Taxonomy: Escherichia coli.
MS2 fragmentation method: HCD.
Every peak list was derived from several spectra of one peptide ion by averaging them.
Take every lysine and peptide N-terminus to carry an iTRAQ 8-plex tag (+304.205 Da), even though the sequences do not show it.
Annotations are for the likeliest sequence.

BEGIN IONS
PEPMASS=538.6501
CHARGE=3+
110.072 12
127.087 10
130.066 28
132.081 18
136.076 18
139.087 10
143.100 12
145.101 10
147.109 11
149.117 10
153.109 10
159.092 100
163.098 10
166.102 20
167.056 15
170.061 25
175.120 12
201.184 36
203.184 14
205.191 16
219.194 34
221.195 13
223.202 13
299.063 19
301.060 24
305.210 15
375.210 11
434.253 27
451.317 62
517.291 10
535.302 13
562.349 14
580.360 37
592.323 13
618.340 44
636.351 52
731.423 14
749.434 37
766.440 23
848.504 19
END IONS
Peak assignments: 159.092 imm(W); 305.210 cleaved tag; 375.210 y3-NH3 2+; 434.253 b1; 451.317 y1; 517.291 b2-H2O; 535.302 b2; 562.349 y2-H2O; 580.360 y2; 618.340 b3-H2O; 636.351 b3; 731.423 b4-H2O; 749.434 b4; 766.440 y3; 848.504 b5
Candidate peptides:
  ETTIVWEK 99%
Elemental formula: C60[13C]14H120N16[15N]2O21
Theoretical neutral mass: 1612.9286 Da
Explained intensity: 54%
Protein's organism: Escherichia coli
Order taken from the database: none